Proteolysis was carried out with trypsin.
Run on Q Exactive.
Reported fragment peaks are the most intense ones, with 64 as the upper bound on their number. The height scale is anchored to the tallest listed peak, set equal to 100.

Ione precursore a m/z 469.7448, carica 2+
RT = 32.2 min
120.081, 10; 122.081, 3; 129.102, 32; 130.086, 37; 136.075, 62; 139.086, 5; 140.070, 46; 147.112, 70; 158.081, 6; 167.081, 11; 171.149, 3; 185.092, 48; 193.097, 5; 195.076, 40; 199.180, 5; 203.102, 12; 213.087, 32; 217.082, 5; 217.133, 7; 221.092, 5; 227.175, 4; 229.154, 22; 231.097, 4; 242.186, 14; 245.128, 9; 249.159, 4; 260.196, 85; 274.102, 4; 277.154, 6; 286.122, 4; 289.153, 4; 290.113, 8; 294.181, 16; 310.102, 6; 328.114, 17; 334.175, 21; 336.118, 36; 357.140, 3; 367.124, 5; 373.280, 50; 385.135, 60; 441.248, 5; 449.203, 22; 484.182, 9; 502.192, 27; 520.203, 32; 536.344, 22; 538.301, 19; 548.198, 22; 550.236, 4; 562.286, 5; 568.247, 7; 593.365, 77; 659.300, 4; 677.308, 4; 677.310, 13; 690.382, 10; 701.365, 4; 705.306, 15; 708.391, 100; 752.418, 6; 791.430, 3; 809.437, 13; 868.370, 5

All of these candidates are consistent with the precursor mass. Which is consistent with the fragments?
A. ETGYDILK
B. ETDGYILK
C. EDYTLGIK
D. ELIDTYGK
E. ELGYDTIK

The peptide is ETDGYILK (B). Matched ions (b and y): 6 for A, 8 for B, 3 for C, 2 for D and 3 for E.

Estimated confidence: very high, 99%
What each peak is: 129.102 y1-18; 130.086 y1-17; 136.075 Y immonium; 147.112 y1; 193.097 int. GY-28; 199.180 int. IL-28; 203.102 a2; 213.087 b2-18; 217.082 int. TD; 221.092 int. GY; 227.175 int. IL; 231.097 b2; 242.186 y2-18; 249.159 int. YI-28; 260.196 y2; 274.102 int. TDG; 277.154 int. YI; 328.114 b3-18; 334.175 int. GYI; 336.118 int. DGY; 373.280 y3; 385.135 b4-18; 449.203 int. DGYI; 536.344 y4; 548.198 b5-18; 593.365 y5; 690.382 y6-18; 708.391 y6; 791.430 y7-18; 809.437 y7
Probable second peptide in the scan: GSGHGTAHYPFFK/3 at m/z 469.23, with 294.181 y2; 441.248 y3; 538.301 y4; 568.247 b7; 701.365 y5; 705.306 b8; 868.370 b9